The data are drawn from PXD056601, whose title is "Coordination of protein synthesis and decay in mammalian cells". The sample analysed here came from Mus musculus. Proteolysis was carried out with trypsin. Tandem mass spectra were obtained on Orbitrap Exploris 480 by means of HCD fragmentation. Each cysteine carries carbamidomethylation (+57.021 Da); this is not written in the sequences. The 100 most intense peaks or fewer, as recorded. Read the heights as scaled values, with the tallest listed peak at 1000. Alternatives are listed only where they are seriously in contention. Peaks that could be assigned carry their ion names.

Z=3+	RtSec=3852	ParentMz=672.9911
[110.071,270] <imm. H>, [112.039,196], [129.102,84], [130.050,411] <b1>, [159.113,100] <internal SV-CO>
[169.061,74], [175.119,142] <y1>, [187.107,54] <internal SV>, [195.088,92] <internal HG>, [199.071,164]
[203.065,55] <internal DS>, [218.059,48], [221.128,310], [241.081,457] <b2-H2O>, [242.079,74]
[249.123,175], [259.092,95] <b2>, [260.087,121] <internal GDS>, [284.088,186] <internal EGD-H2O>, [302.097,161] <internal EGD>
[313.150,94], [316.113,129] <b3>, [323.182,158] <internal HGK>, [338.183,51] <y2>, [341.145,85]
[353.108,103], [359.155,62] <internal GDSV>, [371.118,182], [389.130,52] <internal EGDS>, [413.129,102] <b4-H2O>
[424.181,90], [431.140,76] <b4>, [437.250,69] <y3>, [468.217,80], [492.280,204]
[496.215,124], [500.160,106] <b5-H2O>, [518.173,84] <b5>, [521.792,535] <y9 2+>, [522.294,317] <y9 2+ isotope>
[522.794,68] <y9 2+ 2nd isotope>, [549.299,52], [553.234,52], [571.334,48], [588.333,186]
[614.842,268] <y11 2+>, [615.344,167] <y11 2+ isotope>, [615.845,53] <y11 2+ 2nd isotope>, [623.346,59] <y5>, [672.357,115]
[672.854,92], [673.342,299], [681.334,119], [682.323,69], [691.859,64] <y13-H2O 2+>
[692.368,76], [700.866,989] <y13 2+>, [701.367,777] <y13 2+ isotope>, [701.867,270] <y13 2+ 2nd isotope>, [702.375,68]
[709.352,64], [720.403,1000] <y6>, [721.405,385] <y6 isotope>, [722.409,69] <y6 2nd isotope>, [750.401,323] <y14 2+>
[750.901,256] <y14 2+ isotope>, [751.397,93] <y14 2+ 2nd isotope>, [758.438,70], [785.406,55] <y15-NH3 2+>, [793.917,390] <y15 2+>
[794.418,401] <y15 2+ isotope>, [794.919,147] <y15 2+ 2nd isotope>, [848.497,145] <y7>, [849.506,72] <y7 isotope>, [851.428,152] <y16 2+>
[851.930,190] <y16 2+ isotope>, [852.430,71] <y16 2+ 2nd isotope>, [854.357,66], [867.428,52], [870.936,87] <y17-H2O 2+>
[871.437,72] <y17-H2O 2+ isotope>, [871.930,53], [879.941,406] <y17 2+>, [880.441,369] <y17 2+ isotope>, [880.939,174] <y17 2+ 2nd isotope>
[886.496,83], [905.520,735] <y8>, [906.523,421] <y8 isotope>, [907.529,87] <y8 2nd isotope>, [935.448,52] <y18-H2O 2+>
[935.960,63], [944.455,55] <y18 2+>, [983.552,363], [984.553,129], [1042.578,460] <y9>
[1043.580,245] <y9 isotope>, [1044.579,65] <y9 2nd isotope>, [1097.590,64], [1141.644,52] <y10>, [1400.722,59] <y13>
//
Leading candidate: (+42.01)-SEGDSVGDSVHGKPSVVYR, very high, 99%
Chemical formula: C85H133N25O32; Precursor error: -1.7 ppm; Explained intensity: 76%; Source protein: Protein RER1 (Rer1, Q9CQU3); Location: 2-20